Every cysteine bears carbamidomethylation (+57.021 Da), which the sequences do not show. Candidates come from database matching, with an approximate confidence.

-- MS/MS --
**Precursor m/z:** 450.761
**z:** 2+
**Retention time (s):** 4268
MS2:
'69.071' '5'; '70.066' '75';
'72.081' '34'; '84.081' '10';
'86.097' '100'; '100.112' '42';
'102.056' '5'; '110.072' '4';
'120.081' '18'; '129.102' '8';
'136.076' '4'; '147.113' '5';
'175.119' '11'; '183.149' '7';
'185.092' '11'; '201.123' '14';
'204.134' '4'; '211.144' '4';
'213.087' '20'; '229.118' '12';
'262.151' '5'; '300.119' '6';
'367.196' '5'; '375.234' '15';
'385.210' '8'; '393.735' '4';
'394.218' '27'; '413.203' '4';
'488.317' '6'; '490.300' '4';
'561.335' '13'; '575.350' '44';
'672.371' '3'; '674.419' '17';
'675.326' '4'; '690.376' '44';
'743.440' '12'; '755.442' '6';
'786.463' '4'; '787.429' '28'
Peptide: IPDSIISR (very high)
Formula: C39H69N11O13; Calculated monoisotopic mass: 899.5076 Da; Protein's organism: Mus musculus; Precursor neutral mass: 899.507 Da; Order not fixed by the main ion series: none
Fragment annotation: 70.066 -> immonium P, 86.097 -> immonium L/I, 175.119 -> y1, 183.149 -> a2, 185.092 -> internal PD-28, 201.123 -> internal SI, 211.144 -> b2, 213.087 -> internal PD, 262.151 -> y2, 300.119 -> internal PDS, 375.234 -> y3, 385.210 -> y7-18^2, 394.218 -> y7^2, 413.203 -> b4, 488.317 -> y4, 575.350 -> y5, 672.371 -> y6-18, 690.376 -> y6, 787.429 -> y7

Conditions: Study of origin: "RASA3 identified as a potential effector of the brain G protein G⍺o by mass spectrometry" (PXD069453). Organism(s): Mus musculus. Enzyme: trypsin. Instrument: Q Exactive Plus (fragmentation by HCD).